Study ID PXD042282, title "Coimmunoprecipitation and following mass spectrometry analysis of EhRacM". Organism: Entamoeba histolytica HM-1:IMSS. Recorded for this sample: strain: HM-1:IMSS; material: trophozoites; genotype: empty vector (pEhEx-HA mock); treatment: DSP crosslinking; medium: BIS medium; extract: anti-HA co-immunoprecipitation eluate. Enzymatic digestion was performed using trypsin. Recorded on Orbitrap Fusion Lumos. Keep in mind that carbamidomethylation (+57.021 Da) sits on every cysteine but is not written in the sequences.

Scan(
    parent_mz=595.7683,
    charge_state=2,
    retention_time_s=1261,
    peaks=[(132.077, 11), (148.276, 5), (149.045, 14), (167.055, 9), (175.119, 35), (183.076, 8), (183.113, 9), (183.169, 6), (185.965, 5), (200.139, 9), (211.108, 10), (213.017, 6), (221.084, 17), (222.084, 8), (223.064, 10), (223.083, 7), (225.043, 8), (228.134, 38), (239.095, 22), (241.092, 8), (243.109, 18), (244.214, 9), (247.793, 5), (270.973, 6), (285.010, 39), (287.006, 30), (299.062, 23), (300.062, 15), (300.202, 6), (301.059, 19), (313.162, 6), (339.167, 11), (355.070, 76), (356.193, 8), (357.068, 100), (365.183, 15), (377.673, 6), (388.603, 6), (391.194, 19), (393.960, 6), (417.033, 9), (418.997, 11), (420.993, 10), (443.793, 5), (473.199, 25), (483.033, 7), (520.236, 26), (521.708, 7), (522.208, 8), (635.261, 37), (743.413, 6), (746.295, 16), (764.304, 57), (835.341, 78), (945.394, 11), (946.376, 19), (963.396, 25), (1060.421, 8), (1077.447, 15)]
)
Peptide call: LNQAEDETDR 0.99
Modifications: none
Formula: C46H75N15O22
Monoisotopic mass: 1189.5211 Da
Error: +0.8 ppm
Bond coverage: 8 of 9
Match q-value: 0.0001
Protein match: Cortexillin, putative (EHI_191900, C4M741)
Residues: 693-702
Precursor neutral mass: 1189.522 Da
Identified fragments: y7 (835.341) | y6 (764.304) | b2 (228.134) | y5 (635.261) | y1 (175.119) | y4 (520.236) | y8 (963.396) | y8-H2O^2 (473.199) | y3 (391.194) | y8-NH3 (946.376) | internal-NQ (243.109) | y6-H2O (746.295) | y9 (1077.447) | b3-NH3 (339.167) | y8-H2O (945.394) | b2-NH3 (211.108) | a2 (200.139) | b3 (356.193) | y9-NH3 (1060.421)